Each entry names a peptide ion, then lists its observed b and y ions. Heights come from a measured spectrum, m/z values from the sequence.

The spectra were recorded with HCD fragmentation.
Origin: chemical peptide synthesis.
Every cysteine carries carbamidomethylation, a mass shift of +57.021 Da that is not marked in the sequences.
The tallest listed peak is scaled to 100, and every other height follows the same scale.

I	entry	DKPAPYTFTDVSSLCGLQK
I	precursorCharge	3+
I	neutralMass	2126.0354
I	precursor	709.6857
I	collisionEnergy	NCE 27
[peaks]
147.113 = 10 [y1]
244.129 = 17 [b2]
275.171 = 10 [y2]
303.157 = 2 [y5^2]
359.699 = 5 [y6^2]
387.195 = 2 [b7^2]
388.255 = 2 [y3]
403.215 = 4 [y7^2]
412.219 = 12 [b4]
445.277 = 18 [y4]
446.731 = 8 [y8^2]
496.266 = 2 [y9^2]
511.253 = 4 [b9^2]
568.767 = 15 [b10^2]
604.303 = 11 [y11^2]
605.308 = 50 [y5]
618.301 = 11 [b11^2]
661.817 = 6 [b12^2]
672.335 = 9 [b6]
705.333 = 2 [b13^2]
718.392 = 27 [y6]
728.361 = 2 [y13^2]
773.383 = 15 [b7]
805.424 = 46 [y7]
858.419 = 6 [y15^2]
892.456 = 100 [y8]
920.451 = 13 [b8]
942.464 = 6 [y17^2]
991.524 = 14 [y9]
1021.499 = 7 [b9]
1106.551 = 17 [y10]
1136.526 = 42 [b10]
1207.599 = 10 [y11]
1235.594 = 9 [b11]
1322.626 = 2 [b12]
1354.667 = 2 [y12]
1409.658 = 2 [b13]
1455.715 = 2 [y13]
1522.742 = 2 [b14]
//

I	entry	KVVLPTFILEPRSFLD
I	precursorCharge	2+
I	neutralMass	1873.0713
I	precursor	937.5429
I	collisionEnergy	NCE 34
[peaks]
228.171 = 13 [b2]
247.129 = 2 [y2]
327.239 = 29 [b3]
440.323 = 54 [b4]
537.376 = 2 [b5]
638.424 = 2 [b6]
717.885 = 7 [y12^2]
734.383 = 77 [y6]
774.427 = 3 [y13^2]
785.492 = 3 [b7]
814.482 = 2 [b14^2]
863.426 = 12 [y7]
871.024 = 2 [b15^2]
898.576 = 4 [b8]
976.510 = 27 [y8]
1011.660 = 1 [b9]
1089.594 = 19 [y9]
1140.703 = 3 [b10]
1236.662 = 14 [y10]
1337.710 = 11 [y11]
1434.763 = 100 [y12]
1547.847 = 6 [y13]
1646.915 = 1 [y14]
//

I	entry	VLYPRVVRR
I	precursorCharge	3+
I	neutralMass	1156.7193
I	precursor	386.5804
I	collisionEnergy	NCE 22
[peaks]
175.119 = 4 [y1]
213.160 = 9 [b2]
391.759 = 18 [y6^2]
473.291 = 100 [y7^2]
492.311 = 2 [b8^2]
529.833 = 76 [y8^2]
//

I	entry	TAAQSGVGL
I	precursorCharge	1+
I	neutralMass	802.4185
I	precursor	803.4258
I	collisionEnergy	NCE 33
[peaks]
173.092 = 94 [b2]
189.123 = 22 [y2]
244.129 = 100 [b3]
372.188 = 73 [b4]
432.245 = 35 [y5]
459.220 = 32 [b5]
516.241 = 49 [b6]
615.310 = 33 [b7]
672.331 = 13 [b8]
//

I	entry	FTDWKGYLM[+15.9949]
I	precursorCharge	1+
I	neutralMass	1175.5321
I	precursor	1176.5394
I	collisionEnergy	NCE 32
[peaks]
166.053 = 13 [y1]
249.123 = 12 [b2]
279.137 = 15 [y2]
364.150 = 100 [b3]
550.230 = 31 [b4]
627.317 = 37 [y5]
678.325 = 20 [b5]
735.346 = 54 [b6]
813.396 = 20 [y6]
898.409 = 46 [b7]
928.423 = 6 [y7]
1011.493 = 35 [b8]
1029.471 = 9 [y8]
//

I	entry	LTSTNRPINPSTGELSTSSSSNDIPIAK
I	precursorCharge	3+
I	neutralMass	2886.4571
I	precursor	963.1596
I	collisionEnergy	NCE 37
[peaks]
147.113 = 6 [y1]
215.139 = 8 [b2]
218.150 = 32 [y2]
331.234 = 4 [y3]
428.287 = 100 [y4]
499.275 = 1 [b9^2]
541.371 = 11 [y5]
547.801 = 1 [b10^2]
656.398 = 3 [y6]
670.352 = 2 [b13^2]
673.363 = 13 [b6]
734.873 = 2 [b14^2]
770.416 = 4 [b7]
857.473 = 5 [y8]
883.500 = 11 [b8]
885.455 = 3 [b17^2]
944.505 = 4 [y9]
997.543 = 43 [b9]
1031.537 = 5 [y10]
1118.569 = 6 [y11]
1181.627 = 5 [b11]
1219.616 = 3 [y12]
1282.675 = 2 [b12]
1306.649 = 4 [y13]
1339.696 = 3 [b13]
1419.733 = 1 [y14]
1468.739 = 12 [b14]
1581.823 = 2 [b15]
1668.855 = 1 [b16]
//

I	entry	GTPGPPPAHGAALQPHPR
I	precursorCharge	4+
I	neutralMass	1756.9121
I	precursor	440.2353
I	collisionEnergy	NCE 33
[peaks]
159.076 = 7 [b2]
175.119 = 6 [y1]
205.119 = 2 [y3^2]
253.645 = 18 [y4^2]
272.172 = 32 [y2]
361.865 = 5 [y10^3]
409.231 = 10 [y3]
409.735 = 2 [y7^2]
417.895 = 4 [y12^3]
445.254 = 2 [y8^2]
450.246 = 16 [y13^3]
473.764 = 3 [y9^2]
482.597 = 5 [y14^3]
501.604 = 2 [y15^3]
506.283 = 100 [y4]
542.294 = 13 [y10^2]
577.812 = 3 [y11^2]
626.339 = 17 [y12^2]
634.342 = 13 [y5]
674.865 = 69 [y13^2]
723.392 = 4 [y14^2]
747.426 = 7 [y6]
751.902 = 6 [y15^2]
818.463 = 6 [y7]
889.500 = 3 [y8]
946.522 = 13 [y9]
1083.581 = 2 [y10]
1154.618 = 1 [y11]
1251.671 = 3 [y12]
1348.723 = 2 [y13]
//

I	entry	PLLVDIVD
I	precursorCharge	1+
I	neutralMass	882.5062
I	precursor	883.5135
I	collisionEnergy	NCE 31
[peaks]
211.144 = 61 [b2]
233.113 = 3 [y2]
324.228 = 89 [b3]
423.297 = 27 [b4]
461.224 = 2 [y4]
538.324 = 100 [b5]
651.408 = 35 [b6]
750.476 = 9 [b7]
//

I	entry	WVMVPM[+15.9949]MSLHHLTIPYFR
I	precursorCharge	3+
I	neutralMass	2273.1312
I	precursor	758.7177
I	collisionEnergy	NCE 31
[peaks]
175.119 = 12 [y1]
286.155 = 100 [b2]
322.187 = 2 [y2]
417.195 = 45 [b3]
516.264 = 5 [b4]
523.793 = 4 [y8^2]
582.303 = 44 [y4]
592.322 = 6 [y9^2]
692.380 = 3 [y11^2]
695.388 = 7 [y5]
757.900 = 4 [y12^2]
796.435 = 22 [y6]
831.418 = 6 [y13^2]
879.945 = 93 [y14^2]
909.519 = 19 [y7]
929.479 = 12 [y15^2]
994.999 = 23 [y16^2]
1044.533 = 3 [y17^2]
1046.578 = 24 [y8]
1183.637 = 13 [y9]
1383.753 = 1 [y11]
//

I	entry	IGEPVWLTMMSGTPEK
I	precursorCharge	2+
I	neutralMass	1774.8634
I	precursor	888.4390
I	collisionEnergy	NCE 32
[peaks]
147.113 = 18 [y1]
171.113 = 34 [b2]
276.155 = 5 [y2]
300.155 = 25 [b3]
373.208 = 100 [y3]
397.208 = 10 [b4]
474.256 = 13 [y4]
531.277 = 12 [y5]
618.309 = 33 [y6]
682.356 = 20 [b6]
738.865 = 21 [y13^2]
749.350 = 29 [y7]
795.440 = 5 [b7]
880.390 = 35 [y8]
896.488 = 4 [b8]
981.438 = 99 [y9]
1094.522 = 74 [y10]
1280.601 = 93 [y11]
1379.670 = 13 [y12]
1476.723 = 27 [y13]
//

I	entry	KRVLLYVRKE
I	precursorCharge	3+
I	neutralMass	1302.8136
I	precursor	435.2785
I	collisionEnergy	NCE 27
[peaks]
148.060 = 10 [y1]
249.182 = 9 [b4^2]
266.166 = 7 [y4^2]
276.155 = 4 [y2]
285.203 = 3 [b2]
305.724 = 23 [b5^2]
347.698 = 34 [y5^2]
384.272 = 8 [b3]
387.255 = 11 [b6^2]
404.240 = 10 [y6^2]
432.257 = 25 [y3]
497.356 = 30 [b4]
510.316 = 2 [y8^2]
514.840 = 6 [b8^2]
531.325 = 79 [y4]
578.888 = 23 [b9^2]
610.440 = 25 [b5]
694.388 = 100 [y5]
773.503 = 8 [b6]
807.472 = 16 [y6]
//